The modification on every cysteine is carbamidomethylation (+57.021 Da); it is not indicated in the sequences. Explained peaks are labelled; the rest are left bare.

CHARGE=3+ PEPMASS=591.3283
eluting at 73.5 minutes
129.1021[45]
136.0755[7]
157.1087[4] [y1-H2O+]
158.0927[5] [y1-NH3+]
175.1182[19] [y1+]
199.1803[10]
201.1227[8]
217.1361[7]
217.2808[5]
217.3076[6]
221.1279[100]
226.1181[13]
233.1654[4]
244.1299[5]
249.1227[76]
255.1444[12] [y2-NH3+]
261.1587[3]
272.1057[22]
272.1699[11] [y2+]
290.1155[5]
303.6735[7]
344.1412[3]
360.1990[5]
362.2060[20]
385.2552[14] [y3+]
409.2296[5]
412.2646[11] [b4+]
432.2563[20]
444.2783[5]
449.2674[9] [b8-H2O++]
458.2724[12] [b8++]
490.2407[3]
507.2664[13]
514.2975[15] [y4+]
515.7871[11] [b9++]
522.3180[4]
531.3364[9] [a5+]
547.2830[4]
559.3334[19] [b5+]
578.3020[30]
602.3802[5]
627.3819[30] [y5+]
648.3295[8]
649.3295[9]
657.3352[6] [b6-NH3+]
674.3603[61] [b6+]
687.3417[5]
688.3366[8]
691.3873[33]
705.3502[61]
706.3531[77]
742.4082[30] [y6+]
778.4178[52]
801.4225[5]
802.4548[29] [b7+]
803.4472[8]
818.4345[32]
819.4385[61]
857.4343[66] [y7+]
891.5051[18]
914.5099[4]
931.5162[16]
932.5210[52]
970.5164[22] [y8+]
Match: RLAAFDKIDDLELPR [99%]
Mods: none | Precursor error: +0.1 ppm | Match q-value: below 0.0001 | From protein: ABC transporter, membrane protein (SMU_248, Q8DW31) | Location: 23-37 | Organism: Streptococcus mutans | Measured neutral mass: 1770.963 Da
Probably co-isolated: TFLLGTDSLGR/2 at m/z 590.32, with b2+ 249.12, b3+ 362.21, y4+ 432.26, y5+ 547.28, y6+ 648.33, y7+ 705.35, y8+ 818.43, y9+ 931.52

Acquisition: Species of origin: Streptococcus mutans serotype C. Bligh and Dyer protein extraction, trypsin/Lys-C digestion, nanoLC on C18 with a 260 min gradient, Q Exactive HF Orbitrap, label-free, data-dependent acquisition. Sample conditions: material: cytoplasmic membrane; medium: Terleckyj defined medium; genotype: wild type. Protease: trypsin. Instrument of acquisition: Q Exactive HF.